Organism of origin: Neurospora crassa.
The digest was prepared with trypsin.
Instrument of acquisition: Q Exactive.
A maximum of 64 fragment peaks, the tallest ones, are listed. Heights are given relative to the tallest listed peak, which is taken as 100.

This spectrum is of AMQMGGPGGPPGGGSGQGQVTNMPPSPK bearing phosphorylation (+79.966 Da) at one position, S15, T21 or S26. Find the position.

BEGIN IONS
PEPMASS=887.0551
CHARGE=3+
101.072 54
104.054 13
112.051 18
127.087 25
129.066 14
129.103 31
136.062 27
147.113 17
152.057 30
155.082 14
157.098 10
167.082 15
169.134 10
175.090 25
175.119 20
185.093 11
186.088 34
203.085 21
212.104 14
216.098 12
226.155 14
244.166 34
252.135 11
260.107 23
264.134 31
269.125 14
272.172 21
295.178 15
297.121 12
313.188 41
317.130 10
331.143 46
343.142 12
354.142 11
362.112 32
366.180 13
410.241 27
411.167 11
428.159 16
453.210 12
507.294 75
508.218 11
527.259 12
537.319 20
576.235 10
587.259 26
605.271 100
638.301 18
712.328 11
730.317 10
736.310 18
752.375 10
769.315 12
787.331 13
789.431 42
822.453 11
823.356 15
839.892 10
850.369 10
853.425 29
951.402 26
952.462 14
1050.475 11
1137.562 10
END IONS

Looking at y4 at 508.218, y5 at 605.271 and y6 at 736.310, the match is with S26, not with T21. Evidence: y5 at 605.271, y6 at 736.310 and y8 at 951.402. Fits S26. Does not fit S15. Localized to S26: AMQMGGPGGPPGGGSGQGQVTNMPPS(+79.97)PK.

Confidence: 0.99
Ions assigned: 101.072 Imm-Q; 104.054 Imm-M; 127.087 int. GP-CO; 129.103 y1-H2O; 147.113 y1; 155.082 int. GP; 157.098 y3-H3PO4++; 175.090 a2; 186.088 int. GQ; 203.085 b2; 212.104 int. GGP; 216.098 int. TN; 226.155 y2-H2O; 244.166 y2; 252.135 int. GPP; 260.107 int. MQ; 269.125 int. GGPG; 313.188 y3-H3PO4; 317.130 int. QMG; 331.143 b3; 343.142 int. NMP; 362.112 int. PPS(+79.97); 366.180 int. PPGGG; 410.241 y4-H3PO4; 411.167 y3; 453.210 int. PPGGGS; 507.294 y5-H3PO4; 508.218 y4; 576.235 b6; 587.259 y5-H2O; 605.271 y5; 736.310 y6; 752.375 y7-H3PO4; 769.315 b9-H2O; 787.331 b9; 850.369 y7; 853.425 y8-H3PO4; 951.402 y8; 1050.475 y9; 1137.562 y11-H3PO4